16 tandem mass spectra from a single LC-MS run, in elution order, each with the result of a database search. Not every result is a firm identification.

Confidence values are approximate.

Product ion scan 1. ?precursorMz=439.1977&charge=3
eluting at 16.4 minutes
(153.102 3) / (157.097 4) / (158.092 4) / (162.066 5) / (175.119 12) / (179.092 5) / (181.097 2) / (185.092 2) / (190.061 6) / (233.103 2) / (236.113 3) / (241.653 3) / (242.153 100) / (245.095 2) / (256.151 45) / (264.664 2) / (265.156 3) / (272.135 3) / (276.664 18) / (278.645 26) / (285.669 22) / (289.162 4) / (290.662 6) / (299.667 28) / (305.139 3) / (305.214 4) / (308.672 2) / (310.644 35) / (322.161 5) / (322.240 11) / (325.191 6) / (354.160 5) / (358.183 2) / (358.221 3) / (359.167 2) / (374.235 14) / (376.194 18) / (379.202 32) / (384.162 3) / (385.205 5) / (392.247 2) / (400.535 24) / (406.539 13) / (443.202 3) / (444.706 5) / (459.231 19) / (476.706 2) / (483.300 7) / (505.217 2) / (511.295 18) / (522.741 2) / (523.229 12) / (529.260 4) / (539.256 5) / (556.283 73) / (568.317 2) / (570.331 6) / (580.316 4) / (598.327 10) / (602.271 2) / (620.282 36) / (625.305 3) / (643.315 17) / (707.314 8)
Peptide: [TMTpro]-S[Phospho]HSPM[Oxidation]SNR
Assignment confidence: 95%
Lower-ranked matches: none close
Mass error: +0.0 ppm
Share of listed intensity explained: 55%
Organism: Homo sapiens
Order not shown by the fragments: S1-H2
Peak assignments:
- y1, 175.12
- y2, 289.16
- y3, 376.19
- y4, 523.23
- y5, 620.28
- y5++, 310.64
- y6, 707.31
- y6++, 354.16
- b2++, 305.14
- y1-NH3, 158.09
- y2-NH3, 272.14
- y3-H2O, 358.18
- y3-NH3, 359.17
- y4-CH4SO, 459.23
- y4-H2O, 505.22
- y5-CH4SO, 556.28
- y5-H2O, 602.27
- y5-CH4SO++, 278.65
- y6-CH4SO, 643.32
- y6-CH4SO++, 322.16
- b2-H3PO4, 511.30
- b2-H3PO4++, 256.15
- b3-H3PO4, 598.33
- b3-H3PO4++, 299.67
- p-H3PO4+++, 406.54
- tag ion, 305.21

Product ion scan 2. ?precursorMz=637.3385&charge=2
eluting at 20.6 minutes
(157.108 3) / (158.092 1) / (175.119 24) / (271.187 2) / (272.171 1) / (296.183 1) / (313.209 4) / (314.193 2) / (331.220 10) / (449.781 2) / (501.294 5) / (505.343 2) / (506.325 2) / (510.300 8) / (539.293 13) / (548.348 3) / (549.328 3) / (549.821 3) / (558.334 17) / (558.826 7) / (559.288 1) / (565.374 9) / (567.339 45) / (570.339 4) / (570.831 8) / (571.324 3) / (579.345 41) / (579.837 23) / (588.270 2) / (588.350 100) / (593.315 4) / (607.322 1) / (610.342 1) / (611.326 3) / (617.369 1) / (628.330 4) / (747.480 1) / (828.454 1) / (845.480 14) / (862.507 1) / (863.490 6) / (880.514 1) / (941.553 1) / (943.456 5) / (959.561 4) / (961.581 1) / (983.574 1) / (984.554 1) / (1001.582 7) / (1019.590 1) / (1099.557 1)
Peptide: [TMTpro]-SRS[Phospho]LDRR
Assignment confidence: 90%
Lower-ranked matches: none close
Mass error: +0.0 ppm
Share of listed intensity explained: 45%
Order not shown by the fragments: S1-R2, S3-D5
Peak assignments:
- y1, 175.12
- y2, 331.22
- b2, 548.35
- b5, 943.46
- b6, 1099.56
- y1-H2O, 157.11
- y1-NH3, 158.09
- y2-H2O, 313.21
- y2-NH3, 314.19
- b3-H3PO4, 617.37
- b5-H3PO4, 845.48
- b6-H3PO4, 1001.58
- b6-H3PO4++, 501.29
- p-H3PO4++, 588.35
- p-H2O++, 628.33

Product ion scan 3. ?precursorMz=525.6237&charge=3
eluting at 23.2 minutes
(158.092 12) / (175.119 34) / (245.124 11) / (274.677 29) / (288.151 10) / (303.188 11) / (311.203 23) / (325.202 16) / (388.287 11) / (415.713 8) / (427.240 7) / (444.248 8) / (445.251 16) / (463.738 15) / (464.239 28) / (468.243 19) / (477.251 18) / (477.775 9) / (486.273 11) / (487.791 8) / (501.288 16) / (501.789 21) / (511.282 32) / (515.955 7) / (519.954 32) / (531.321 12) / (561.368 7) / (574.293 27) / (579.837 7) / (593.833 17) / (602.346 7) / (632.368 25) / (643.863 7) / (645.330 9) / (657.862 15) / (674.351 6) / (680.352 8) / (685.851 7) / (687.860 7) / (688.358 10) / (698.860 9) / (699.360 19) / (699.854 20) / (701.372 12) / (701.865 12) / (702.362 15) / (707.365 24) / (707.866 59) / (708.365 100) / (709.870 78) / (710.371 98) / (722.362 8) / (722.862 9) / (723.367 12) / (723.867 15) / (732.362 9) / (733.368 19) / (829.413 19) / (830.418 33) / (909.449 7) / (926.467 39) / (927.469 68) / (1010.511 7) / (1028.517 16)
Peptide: [TMTpro]-SRTPPSAPSQSR
Assignment confidence: 99%
Lower-ranked matches: none close
Mass error: -0.3 ppm
Share of listed intensity explained: 22%
Organism: Homo sapiens
Order not shown by the fragments: S1-R2, P8-S11
Peak assignments:
- y1, 175.12
- y5, 574.29
- y6, 645.33
- y7, 732.36
- y8, 829.41
- y9, 926.47
- y9++, 463.74
- b2++, 274.68
- b3++, 325.20
- b7++, 501.29
- y1-NH3, 158.09
- y2-NH3, 245.12
- y9-NH3, 909.45
- b2-NH3, 531.32
- b3-NH3, 632.37

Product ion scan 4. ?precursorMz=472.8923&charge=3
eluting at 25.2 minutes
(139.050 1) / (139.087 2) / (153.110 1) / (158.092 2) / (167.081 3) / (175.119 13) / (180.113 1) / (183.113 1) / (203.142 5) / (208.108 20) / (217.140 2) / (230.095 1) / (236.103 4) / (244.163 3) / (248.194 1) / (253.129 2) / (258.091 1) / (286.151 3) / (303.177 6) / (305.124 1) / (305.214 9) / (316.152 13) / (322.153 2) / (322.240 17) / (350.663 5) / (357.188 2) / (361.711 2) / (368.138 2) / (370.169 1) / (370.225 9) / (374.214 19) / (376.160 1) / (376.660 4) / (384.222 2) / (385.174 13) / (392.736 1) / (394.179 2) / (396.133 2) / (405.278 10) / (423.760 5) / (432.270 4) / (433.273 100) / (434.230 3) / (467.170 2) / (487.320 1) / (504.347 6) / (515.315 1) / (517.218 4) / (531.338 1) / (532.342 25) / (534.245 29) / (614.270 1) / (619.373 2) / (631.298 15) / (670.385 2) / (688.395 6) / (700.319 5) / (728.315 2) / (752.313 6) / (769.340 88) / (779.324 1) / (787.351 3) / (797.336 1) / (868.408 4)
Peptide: [TMTpro]-QVSS[Phospho]PC[Carbamidomethyl]AQR
Assignment confidence: 99%
Lower-ranked matches: none close
Mass error: -0.2 ppm
Share of listed intensity explained: 73%
Organism: Homo sapiens
Order not shown by the fragments: none
Peak assignments:
- y1, 175.12
- y2, 303.18
- y3, 374.21
- y4, 534.25
- y5, 631.30
- y5++, 316.15
- b1, 433.27
- b2, 532.34
- b3, 619.37
- y1-NH3, 158.09
- y2-NH3, 286.15
- y3-NH3, 357.19
- y4-NH3, 517.22
- y5-NH3, 614.27
- y6-H3PO4, 700.32
- y6-H3PO4++, 350.66
- y7-H3PO4, 787.35
- y7-H3PO4++, 394.18
- b2-NH3, 515.32
- b4-H3PO4, 688.40
- b4-NH3, 769.34
- a1, 405.28
- a2, 504.35
- internal PC[Carbamidomethyl]-CO, 230.10
- internal PC[Carbamidomethyl], 258.09
- tag ion, 305.21

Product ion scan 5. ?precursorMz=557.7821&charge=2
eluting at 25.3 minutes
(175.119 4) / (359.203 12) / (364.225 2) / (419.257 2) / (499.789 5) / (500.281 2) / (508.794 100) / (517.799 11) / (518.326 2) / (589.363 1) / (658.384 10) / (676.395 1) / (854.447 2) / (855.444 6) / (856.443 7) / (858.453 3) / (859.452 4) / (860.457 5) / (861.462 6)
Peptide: [TMTpro]-NVAS[Phospho]PSR
Assignment confidence: 90%
Lower-ranked matches: [TMTpro]-NVASPS[Phospho]R, 10%
Mass error: -0.7 ppm
Share of listed intensity explained: 71%
Organism: Homo sapiens
Order not shown by the fragments: P5-S6
Peak assignments for the first candidate:
- y1, 175.12
- y3, 359.20
- b1, 419.26
- b2, 518.33
- b3, 589.36
- b4-H3PO4, 658.38
- p-H3PO4++, 508.79

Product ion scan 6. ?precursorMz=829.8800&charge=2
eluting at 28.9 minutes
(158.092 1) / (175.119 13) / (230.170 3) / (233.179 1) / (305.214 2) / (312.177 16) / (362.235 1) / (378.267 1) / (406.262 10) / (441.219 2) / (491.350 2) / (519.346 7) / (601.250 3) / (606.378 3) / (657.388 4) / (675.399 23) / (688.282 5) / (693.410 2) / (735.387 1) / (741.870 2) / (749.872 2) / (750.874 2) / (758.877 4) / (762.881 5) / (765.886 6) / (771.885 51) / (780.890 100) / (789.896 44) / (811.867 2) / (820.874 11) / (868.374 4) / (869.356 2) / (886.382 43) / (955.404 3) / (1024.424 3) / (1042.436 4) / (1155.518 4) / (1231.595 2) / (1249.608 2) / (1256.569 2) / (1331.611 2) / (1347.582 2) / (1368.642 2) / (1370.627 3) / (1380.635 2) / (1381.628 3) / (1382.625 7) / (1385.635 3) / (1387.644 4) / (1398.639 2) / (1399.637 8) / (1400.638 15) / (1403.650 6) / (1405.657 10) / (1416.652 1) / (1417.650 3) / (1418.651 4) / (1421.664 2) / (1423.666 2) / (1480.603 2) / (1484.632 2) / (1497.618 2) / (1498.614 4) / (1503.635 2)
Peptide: [TMTpro]-TISS[Phospho]PTSC[Carbamidomethyl]EHR
Assignment confidence: 99%
Lower-ranked matches: none close
Mass error: -0.1 ppm
Share of listed intensity explained: 54%
Organism: Homo sapiens
Order not shown by the fragments: P5-T6
Peak assignments:
- y1, 175.12
- y2, 312.18
- y3, 441.22
- y4, 601.25
- y5, 688.28
- y7, 886.38
- b1, 406.26
- b2, 519.35
- b3, 606.38
- b9, 1347.58
- b10, 1484.63
- y1-NH3, 158.09
- y7-H2O, 868.37
- y7-NH3, 869.36
- y8-H3PO4, 955.40
- y9-H3PO4, 1042.44
- y10-H3PO4, 1155.52
- b4-H3PO4, 675.40
- b9-H3PO4, 1249.61
- a1, 378.27
- a2, 491.35
- p-H3PO4++, 780.89
- p-H2O++, 820.87
- tag ion, 305.21

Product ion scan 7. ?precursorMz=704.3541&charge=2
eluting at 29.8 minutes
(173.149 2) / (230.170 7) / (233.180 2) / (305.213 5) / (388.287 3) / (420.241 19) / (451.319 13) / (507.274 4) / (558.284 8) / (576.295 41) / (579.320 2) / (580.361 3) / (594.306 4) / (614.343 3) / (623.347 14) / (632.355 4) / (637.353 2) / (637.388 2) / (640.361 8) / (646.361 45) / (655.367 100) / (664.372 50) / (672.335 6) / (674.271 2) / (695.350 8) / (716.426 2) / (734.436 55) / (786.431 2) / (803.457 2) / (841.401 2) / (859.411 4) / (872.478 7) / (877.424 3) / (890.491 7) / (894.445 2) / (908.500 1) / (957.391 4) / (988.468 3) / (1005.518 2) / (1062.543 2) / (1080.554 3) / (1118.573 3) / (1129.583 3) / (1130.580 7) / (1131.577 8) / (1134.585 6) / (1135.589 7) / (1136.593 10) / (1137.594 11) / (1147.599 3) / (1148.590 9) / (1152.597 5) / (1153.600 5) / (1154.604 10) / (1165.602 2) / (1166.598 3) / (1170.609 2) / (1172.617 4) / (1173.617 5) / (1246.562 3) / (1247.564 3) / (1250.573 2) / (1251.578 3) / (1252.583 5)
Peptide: [TMTpro]-DSS[Phospho]PGEK[TMTpro]
Assignment confidence: 99%
Lower-ranked matches: none close
Mass error: -0.2 ppm
Share of listed intensity explained: 47%
Organism: Homo sapiens
Order not shown by the fragments: none
Peak assignments:
- y1, 451.32
- y2, 580.36
- y3, 637.39
- y4, 734.44
- y6, 988.47
- b1, 420.24
- b2, 507.27
- b3, 674.27
- b6, 957.39
- y4-H2O, 716.43
- y5-H3PO4, 803.46
- y6-H3PO4, 890.49
- b3-H3PO4, 576.30
- b6-H3PO4, 859.41
- p-H3PO4++, 655.37
- p-H2O++, 695.35
- tag ion, 305.21

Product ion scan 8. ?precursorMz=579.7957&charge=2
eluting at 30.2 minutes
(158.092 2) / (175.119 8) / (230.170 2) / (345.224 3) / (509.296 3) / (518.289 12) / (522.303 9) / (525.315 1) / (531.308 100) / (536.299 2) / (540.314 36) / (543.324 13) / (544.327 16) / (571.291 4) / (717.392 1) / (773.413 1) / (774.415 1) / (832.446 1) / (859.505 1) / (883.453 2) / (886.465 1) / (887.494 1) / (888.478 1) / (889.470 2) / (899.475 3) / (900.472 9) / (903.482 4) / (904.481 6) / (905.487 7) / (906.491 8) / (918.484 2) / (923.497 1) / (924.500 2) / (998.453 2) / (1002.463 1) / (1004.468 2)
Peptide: [TMTpro]-SGS[Phospho]PSALR
Assignment confidence: 75%
Lower-ranked matches: [TMTpro]-S[Phospho]GSPSALR, 10%
Organism: Homo sapiens
Peak assignments for the first candidate:
- y1, 175.12
- y5, 543.32
- y1-NH3, 158.09
- y5-H2O, 525.32
- b3-H3PO4, 518.29
- b6-H3PO4, 773.41
- p-NH3++, 571.29

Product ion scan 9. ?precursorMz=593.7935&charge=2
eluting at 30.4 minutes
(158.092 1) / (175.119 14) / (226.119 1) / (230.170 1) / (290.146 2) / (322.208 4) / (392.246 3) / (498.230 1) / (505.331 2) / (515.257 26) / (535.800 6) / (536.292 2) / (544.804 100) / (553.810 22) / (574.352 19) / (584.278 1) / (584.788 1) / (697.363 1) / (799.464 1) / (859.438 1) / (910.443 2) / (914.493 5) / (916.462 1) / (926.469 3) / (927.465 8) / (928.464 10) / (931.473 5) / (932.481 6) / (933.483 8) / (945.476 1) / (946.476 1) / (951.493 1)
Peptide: [TMTpro]-SLS[Phospho]PQDR
Assignment confidence: 99%
Lower-ranked matches: none close
Mass error: +0.7 ppm
Share of listed intensity explained: 69%
Organism: Homo sapiens
Order not shown by the fragments: P4-Q5
Peak assignments:
- y1, 175.12
- y2, 290.15
- y4, 515.26
- b1, 392.25
- b2, 505.33
- y1-NH3, 158.09
- y4-NH3, 498.23
- y5-H3PO4, 584.28
- y6-H3PO4, 697.36
- b3-H3PO4, 574.35
- b5-H3PO4, 799.46
- b6-H3PO4, 914.49
- p-H3PO4++, 544.80
- p-H2O++, 584.79
- internal PQ, 226.12

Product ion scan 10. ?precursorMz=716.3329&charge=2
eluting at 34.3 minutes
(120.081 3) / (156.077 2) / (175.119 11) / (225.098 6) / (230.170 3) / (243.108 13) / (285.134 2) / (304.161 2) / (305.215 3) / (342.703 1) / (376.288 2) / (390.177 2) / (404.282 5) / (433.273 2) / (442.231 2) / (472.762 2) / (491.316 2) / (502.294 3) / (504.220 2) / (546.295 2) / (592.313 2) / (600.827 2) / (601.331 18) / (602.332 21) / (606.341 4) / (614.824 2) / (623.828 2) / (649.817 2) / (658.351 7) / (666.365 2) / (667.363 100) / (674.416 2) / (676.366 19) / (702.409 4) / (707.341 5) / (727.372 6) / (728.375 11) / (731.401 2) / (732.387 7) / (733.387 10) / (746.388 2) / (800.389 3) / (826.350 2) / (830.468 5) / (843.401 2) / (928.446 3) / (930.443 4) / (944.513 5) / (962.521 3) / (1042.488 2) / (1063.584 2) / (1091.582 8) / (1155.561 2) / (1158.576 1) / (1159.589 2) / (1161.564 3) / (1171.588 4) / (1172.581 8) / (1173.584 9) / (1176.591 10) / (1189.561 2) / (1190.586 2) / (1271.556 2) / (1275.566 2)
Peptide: [TMTpro]-QS[Phospho]TVQNFHS
Assignment confidence: 85%
Lower-ranked matches: [TMTpro]-QST[Phospho]VQNFHS, 15%
Mass error: -0.2 ppm
Share of listed intensity explained: 19%
Organism: Homo sapiens
Order not shown by the fragments: S2-V4, H8-S9
Peak assignments for the first candidate:
- y2, 243.11
- y3, 390.18
- y4, 504.22
- b1, 433.27
- b4, 800.39
- b5, 928.45
- b6, 1042.49
- b7, 1189.56
- y2-H2O, 225.10
- b2-H3PO4, 502.29
- b4-H3PO4, 702.41
- b5-H3PO4, 830.47
- b6-H3PO4, 944.51
- b7-H3PO4, 1091.58
- b8-H3PO4++, 614.82
- a7, 1161.56
- immonium F, 120.08
- tag ion, 305.22

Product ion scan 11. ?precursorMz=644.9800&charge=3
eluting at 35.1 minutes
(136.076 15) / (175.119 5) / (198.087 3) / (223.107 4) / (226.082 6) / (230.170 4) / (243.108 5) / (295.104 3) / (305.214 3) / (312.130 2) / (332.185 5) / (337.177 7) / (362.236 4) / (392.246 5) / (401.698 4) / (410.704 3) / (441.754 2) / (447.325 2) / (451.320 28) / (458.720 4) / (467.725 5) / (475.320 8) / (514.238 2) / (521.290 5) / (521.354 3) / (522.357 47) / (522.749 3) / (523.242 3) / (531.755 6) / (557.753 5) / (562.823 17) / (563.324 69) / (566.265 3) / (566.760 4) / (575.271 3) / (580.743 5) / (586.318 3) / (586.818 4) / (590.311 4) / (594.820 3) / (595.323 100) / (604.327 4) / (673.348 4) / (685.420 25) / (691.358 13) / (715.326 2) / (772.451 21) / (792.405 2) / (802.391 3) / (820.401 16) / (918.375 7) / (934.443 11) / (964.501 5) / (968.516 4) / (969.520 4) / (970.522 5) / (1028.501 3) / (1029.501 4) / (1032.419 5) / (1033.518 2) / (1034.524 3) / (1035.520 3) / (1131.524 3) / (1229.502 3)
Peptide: [TMTpro]-SES[Phospho]TENQSYAK[TMTpro] selected as M+1
Assignment confidence: 90%
Lower-ranked matches: none close
Share of listed intensity explained: 37%
Order not shown by the fragments: S3-E5
Peak assignments:
- y1, 451.32
- y2, 522.36
- y3, 685.42
- y4, 772.45
- b1, 392.25
- b2, 521.29
- b5, 918.38
- b6, 1032.42
- y5-H2O++, 441.75
- b3-H3PO4, 590.31
- b4-H3PO4, 691.36
- b5-H3PO4, 820.40
- b6-H3PO4, 934.44
- b8-H2O, 1229.50
- immonium Y, 136.08
- tag ion, 305.21

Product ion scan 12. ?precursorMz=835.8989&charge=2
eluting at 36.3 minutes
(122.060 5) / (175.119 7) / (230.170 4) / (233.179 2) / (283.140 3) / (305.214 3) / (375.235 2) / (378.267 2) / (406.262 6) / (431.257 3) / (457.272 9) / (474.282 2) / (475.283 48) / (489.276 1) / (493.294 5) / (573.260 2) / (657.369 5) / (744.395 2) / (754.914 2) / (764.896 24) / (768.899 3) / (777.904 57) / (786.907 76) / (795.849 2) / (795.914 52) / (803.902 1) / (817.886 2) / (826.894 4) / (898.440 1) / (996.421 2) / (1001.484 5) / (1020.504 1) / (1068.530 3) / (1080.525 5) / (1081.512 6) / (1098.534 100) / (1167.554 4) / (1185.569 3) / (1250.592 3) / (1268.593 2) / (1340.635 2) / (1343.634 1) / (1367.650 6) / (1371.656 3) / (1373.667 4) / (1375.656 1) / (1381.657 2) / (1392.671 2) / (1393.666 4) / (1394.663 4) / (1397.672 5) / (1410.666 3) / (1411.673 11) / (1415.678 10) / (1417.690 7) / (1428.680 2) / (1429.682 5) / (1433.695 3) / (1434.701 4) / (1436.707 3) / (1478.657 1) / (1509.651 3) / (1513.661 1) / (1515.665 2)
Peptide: [TMTpro]-TS[Phospho]PPC[Carbamidomethyl]SPANLSR
Assignment confidence: 99%
Lower-ranked matches: none close
Mass error: +0.8 ppm
Share of listed intensity explained: 51%
Organism: Homo sapiens
Order not shown by the fragments: P4-C5, P7-A8, L10-S11
Peak assignments:
- y1, 175.12
- y3, 375.24
- y4, 489.28
- y6, 657.37
- y7, 744.40
- y9, 1001.48
- y10, 1098.53
- b1, 406.26
- b2, 573.26
- y10-H2O, 1080.53
- y10-NH3, 1081.51
- y11-H3PO4, 1167.55
- b2-H3PO4, 475.28
- b6-H2O, 996.42
- b11-H2O, 1478.66
- a1, 378.27
- p-H3PO4++, 786.91
- p-H2O++, 826.89
- internal PAN, 283.14
- tag ion, 305.21

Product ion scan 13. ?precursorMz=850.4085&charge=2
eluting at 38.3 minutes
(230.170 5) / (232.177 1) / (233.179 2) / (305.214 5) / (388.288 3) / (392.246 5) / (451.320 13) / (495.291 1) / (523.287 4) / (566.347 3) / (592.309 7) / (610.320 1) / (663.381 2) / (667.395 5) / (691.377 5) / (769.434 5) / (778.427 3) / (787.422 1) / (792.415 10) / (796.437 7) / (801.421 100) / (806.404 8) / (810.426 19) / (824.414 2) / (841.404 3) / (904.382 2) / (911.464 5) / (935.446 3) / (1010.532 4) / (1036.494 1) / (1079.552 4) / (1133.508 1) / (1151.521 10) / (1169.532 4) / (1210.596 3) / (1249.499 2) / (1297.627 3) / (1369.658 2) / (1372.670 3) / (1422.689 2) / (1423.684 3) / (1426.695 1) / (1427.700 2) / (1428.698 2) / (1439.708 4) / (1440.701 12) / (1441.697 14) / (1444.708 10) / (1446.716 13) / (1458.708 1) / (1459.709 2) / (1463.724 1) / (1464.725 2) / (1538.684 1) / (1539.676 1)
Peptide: [TMTpro]-SMS[Phospho]VDETDK[TMTpro]
Assignment confidence: 99%
Lower-ranked matches: none close
Mass error: -0.5 ppm
Share of listed intensity explained: 60%
Organism: Homo sapiens
Order not shown by the fragments: none
Peak assignments:
- y1, 451.32
- y2, 566.35
- y3, 667.40
- y4, 796.44
- y5, 911.46
- y6, 1010.53
- b1, 392.25
- b2, 523.29
- b5, 904.38
- b8, 1249.50
- y4-H2O, 778.43
- y7-H3PO4, 1079.55
- y8-H3PO4, 1210.60
- b3-H3PO4, 592.31
- b4-H3PO4, 691.38
- b5-H3PO4, 806.40
- b6-H3PO4, 935.45
- b7-H3PO4, 1036.49
- b8-H3PO4, 1151.52
- a2, 495.29
- p-H3PO4++, 801.42
- p-H2O++, 841.40
- tag ion, 305.21

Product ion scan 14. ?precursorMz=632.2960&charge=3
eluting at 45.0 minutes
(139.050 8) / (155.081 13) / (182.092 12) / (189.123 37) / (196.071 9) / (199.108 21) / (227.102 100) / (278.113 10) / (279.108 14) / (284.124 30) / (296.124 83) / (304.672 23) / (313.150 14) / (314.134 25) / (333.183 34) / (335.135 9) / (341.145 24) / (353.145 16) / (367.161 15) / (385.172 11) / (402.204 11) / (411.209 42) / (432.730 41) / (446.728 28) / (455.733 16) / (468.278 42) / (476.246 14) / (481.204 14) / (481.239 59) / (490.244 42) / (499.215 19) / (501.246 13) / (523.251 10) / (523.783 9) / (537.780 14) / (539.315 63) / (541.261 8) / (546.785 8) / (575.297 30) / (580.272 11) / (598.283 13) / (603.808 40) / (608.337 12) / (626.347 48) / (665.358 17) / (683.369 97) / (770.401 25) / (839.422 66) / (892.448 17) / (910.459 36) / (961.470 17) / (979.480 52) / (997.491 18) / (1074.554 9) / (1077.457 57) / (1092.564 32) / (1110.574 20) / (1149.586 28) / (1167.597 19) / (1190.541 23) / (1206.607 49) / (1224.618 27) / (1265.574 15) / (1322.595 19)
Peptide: [TMTpro]-YASGSS[Phospho]ASLGGPESAVA
Assignment confidence: 95%
Lower-ranked matches: none close
Mass error: -1.1 ppm
Share of listed intensity explained: 46%
Organism: Homo sapiens
Order not shown by the fragments: S6-G10, P12-A15, V16-A17
Peak assignments:
- y2, 189.12
- b1, 468.28
- b2, 539.32
- b3, 626.35
- b4, 683.37
- b5, 770.40
- b10, 1265.57
- b11, 1322.60
- b3-H2O, 608.34
- b4-H2O, 665.36
- b6-H3PO4, 839.42
- b7-H3PO4, 910.46
- b8-H3PO4, 997.49
- b8-H2O, 1077.46
- b9-H3PO4, 1110.57
- b9-H2O, 1190.54
- b10-H3PO4, 1167.60
- b11-H3PO4, 1224.62
- internal GPE, 284.12
- internal PES-H2O, 296.12
- internal PES, 314.13
- internal GGPE, 341.15
- internal PESA, 385.17

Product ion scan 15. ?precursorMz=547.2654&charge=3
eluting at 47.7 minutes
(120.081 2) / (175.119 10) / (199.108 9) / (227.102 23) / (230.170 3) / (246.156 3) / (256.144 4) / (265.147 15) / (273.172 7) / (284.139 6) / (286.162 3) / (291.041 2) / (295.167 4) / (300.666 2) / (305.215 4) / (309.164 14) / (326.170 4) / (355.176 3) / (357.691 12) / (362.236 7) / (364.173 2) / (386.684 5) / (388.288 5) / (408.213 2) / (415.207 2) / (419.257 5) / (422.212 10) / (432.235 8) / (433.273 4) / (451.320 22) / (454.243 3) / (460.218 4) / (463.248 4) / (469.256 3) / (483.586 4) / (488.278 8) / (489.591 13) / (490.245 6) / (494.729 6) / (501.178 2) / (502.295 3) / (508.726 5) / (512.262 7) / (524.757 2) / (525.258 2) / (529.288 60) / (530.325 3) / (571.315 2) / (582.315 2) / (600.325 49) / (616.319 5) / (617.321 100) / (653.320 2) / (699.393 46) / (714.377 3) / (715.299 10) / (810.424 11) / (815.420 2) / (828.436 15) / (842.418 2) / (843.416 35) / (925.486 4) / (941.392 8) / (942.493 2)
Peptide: [TMTpro]-GAS[Phospho]DPEVAPWAR
Assignment confidence: 99%
Lower-ranked matches: none close
Mass error: +1.0 ppm
Share of listed intensity explained: 73%
Organism: Homo sapiens
Order not shown by the fragments: S3-D4
Peak assignments:
- y1, 175.12
- y2, 246.16
- y3, 432.24
- y4, 529.29
- y4++, 265.15
- y5, 600.33
- y5++, 300.67
- y6, 699.39
- y7, 828.44
- y8, 925.49
- y8++, 463.25
- b1, 362.24
- b2, 433.27
- b4, 715.30
- b6, 941.39
- y3-NH3, 415.21
- y4-NH3, 512.26
- y7-H2O, 810.42
- y8-H2O++, 454.24
- b3-H3PO4, 502.30
- b4-H3PO4, 617.32
- b5-H3PO4, 714.38
- b6-H3PO4, 843.42
- b7-H3PO4, 942.49
- internal PE-CO, 199.11
- internal PE, 227.10
- internal PW-CO, 256.14
- internal PW, 284.14
- internal PEV, 326.17
- internal APW, 355.18
- tag ion, 305.22

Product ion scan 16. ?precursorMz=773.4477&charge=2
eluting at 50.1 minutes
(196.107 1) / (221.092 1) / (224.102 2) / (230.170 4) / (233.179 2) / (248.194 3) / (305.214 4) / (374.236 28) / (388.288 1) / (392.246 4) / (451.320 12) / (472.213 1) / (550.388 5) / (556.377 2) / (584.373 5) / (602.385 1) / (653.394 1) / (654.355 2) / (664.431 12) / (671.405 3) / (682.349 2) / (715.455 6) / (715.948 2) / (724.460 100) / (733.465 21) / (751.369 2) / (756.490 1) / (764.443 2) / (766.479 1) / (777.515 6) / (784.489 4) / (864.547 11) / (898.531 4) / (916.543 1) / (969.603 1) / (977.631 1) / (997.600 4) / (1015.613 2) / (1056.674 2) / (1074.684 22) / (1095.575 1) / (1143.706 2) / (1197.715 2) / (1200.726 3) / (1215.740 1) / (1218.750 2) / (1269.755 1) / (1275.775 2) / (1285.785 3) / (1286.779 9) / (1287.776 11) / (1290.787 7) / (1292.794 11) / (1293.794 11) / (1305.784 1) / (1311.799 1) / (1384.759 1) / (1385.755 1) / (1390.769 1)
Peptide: [TMTpro]-S[Phospho]PISINVK[TMTpro]
Assignment confidence: 99%
Lower-ranked matches: none close
Mass error: -1.0 ppm
Share of listed intensity explained: 57%
Organism: Homo sapiens
Order not shown by the fragments: none
Peak assignments:
- y1, 451.32
- y2, 550.39
- y3, 664.43
- y4, 777.52
- y5, 864.55
- y6, 977.63
- y7, 1074.68
- b1, 472.21
- b3, 682.35
- b7, 1095.58
- y7-H2O, 1056.67
- b3-H3PO4, 584.37
- b4-H3PO4, 671.41
- b4-H2O, 751.37
- b5-H3PO4, 784.49
- b6-H3PO4, 898.53
- b7-H3PO4, 997.60
- a3, 654.36
- p-H3PO4++, 724.46
- p-H2O++, 764.44
- tag ion, 305.21

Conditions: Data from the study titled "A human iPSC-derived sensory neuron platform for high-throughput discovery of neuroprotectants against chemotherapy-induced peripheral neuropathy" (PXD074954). The biological source of the sample is Homo sapiens. The study builds a human iPSC-derived sensory neuron model of paclitaxel-induced axon degeneration and screens kinase inhibitors for neuroprotection, identifying STE20 kinases (MAP4K4, MINK1, TNIK) as targets. This dataset holds the 24 high-pH reversed-phase fractions of one TMTpro 18plex phosphoproteome multiplex, in which the compared conditions are mixed within each run. SDS lysis, reduction/alkylation, methanol/chloroform precipitation, Lys-C/trypsin digestion, Fe-NTA phosphopeptide enrichment, TMTpro 18plex labelling, high-pH reversed-phase fractionation into 24 fractions, LC-MS/MS on Orbitrap Ascend. Recorded for this sample: run type: fraction series; extract: Fe-NTA phosphopeptide enrichment; fraction: 21. Peptides were produced with trypsin as the protease. Acquisition details: instrument Orbitrap Ascend, fragmentation HCD.